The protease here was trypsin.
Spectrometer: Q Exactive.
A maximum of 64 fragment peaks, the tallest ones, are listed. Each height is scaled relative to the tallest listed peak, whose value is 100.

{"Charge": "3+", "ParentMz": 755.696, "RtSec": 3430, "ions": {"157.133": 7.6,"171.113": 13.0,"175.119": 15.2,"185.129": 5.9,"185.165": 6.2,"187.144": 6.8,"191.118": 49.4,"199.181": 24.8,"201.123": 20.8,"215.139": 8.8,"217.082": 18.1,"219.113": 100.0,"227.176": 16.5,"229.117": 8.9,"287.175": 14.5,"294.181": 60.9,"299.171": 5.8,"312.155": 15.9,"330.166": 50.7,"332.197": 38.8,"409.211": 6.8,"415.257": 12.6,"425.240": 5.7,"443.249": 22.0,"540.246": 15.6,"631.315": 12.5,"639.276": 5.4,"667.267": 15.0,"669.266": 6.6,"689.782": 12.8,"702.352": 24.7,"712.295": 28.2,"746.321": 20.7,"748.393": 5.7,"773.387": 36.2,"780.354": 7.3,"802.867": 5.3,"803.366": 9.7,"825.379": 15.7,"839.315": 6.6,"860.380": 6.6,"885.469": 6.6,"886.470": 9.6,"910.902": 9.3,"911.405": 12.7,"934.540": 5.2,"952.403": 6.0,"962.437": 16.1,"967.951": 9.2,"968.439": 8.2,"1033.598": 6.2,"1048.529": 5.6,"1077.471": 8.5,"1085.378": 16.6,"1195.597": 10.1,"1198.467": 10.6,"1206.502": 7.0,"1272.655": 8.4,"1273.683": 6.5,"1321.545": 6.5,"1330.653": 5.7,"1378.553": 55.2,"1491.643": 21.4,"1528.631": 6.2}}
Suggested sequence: FAILTDILGDEDHLGDMDFK
P(correct): 99%
Modified residues: none
Molecular formula: C101H153N23O34S
Precursor neutral mass: 2264.066 Da
Stretches of unproven order: F1-A2, G15-D16, F19-K20
Peak identities:
mz,ion
157.133,int(AI-CO)
185.129,int(AI)
187.144,int(LT-CO)
191.118,a(2)
199.181,int(IL-CO)
201.123,int(DI-CO)
215.139,int(LT)
217.082,int(TD)
219.113,b(2)
227.176,int(IL)
229.117,int(DI)
294.181,y(2)
312.155,int(LTD-H2O)
330.166,int(LTD)
332.197,b(3)
409.211,y(3)
443.249,int(ILTD)
540.246,y(4)
689.782,y(12)++
712.295,y(6)
746.321,y(13)++
802.867,y(14)++
803.366,y(14)++ 13C
825.379,y(7)
860.380,y(15)++
910.902,y(16)++
911.405,y(16)++ 13C
962.437,y(8)
1077.471,y(9)
1206.502,y(10)
1321.545,y(11)
1378.553,y(12)
1491.643,y(13)
Probably co-isolated: VAVTELAHIVDETLAANNLDR, charge 3, m/z 755.40; its peaks: b(2) 171.113, y(1) 175.119, y(5) 631.315, y(6) 702.352, y(7) 773.387, y(8) 886.470, b(9) 934.540, b(10) 1033.598, y(12) 1330.653